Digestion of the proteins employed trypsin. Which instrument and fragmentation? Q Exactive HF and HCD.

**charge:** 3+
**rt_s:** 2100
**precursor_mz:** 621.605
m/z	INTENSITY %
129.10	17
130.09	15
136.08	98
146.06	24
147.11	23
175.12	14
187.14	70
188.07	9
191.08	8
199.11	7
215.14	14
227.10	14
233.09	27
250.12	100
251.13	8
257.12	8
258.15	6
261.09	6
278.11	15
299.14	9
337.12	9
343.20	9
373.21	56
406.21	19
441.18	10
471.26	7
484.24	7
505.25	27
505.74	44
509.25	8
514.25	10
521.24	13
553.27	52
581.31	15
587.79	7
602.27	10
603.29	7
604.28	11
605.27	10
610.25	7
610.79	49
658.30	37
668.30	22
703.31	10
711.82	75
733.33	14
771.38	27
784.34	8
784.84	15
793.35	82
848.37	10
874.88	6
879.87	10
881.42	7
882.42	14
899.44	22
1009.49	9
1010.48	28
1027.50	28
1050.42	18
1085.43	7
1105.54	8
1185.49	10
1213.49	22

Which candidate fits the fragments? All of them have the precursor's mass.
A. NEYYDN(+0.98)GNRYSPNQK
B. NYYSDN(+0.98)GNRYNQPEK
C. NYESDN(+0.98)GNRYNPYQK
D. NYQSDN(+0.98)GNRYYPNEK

Candidate B. b and y ions with a match: 2 for A, 12 for B, 4 for C and 6 for D.

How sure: confident, 99%
Fragment matches:
129.10 y1-H2O
130.09 y1-NH3
136.08 imm(Y)
147.11 y1
199.11 PE-CO internal
227.10 PE internal
250.12 a2
258.15 y2-H2O
261.09 b2-NH3
278.11 b2
373.21 y3
441.18 b3
484.24 y4-NH3
553.27 y9++
602.27 y10-NH3++
610.79 y10++
668.30 y11++
703.31 y12-NH3++
711.82 y12++
784.34 y13-H2O++
784.84 y13-NH3++
793.35 y13++
874.88 y14++
1085.43 b9
1105.54 y9